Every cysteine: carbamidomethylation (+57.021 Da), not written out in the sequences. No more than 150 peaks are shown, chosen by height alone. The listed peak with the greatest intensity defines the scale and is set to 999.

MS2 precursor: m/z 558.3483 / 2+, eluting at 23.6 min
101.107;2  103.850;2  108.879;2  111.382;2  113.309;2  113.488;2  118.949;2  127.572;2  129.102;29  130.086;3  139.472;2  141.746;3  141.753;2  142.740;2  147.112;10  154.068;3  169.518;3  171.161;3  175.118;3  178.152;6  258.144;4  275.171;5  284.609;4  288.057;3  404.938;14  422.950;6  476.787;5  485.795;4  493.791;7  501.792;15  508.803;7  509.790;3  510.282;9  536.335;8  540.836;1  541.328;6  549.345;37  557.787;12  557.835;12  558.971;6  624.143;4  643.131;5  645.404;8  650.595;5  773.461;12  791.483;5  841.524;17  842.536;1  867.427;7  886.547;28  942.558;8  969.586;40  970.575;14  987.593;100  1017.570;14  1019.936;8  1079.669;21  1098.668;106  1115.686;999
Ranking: {"KTLQRTLQK": "99%"}
Chemical formula: C48H90N16O14; Mass error: -0.2 ppm; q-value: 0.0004; Species: Homo sapiens
Peak labels: 147.11: y1; 275.17: y2; 645.40: y5; 773.46: y6; 886.55: y7; 987.59: y8; 841.52: b7; 969.59: b8; 129.10: y1-H2O; 130.09: y1-NH3; 258.14: y2-NH3; 970.58: y8-NH3; 476.79: b8-NH3^2; 101.11: a1; 549.35: precursor-H2O^2; 1115.69: precursor

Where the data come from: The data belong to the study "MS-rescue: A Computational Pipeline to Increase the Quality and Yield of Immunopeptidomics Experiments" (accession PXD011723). The sample analysed here came from Homo sapiens. Sample conditions: strain: Jurkat; material: cells; health: T-cell acute lymphoblastic leukemia; treatment: lysis with sodium deoxycholate; dose: 0.25% (w/v); extract: HLA class I immunoprecipitation (W6/32); fraction: pooled even fractions. Which protease was used? None; the peptides were measured undigested. Instrument of acquisition: Orbitrap Fusion Lumos.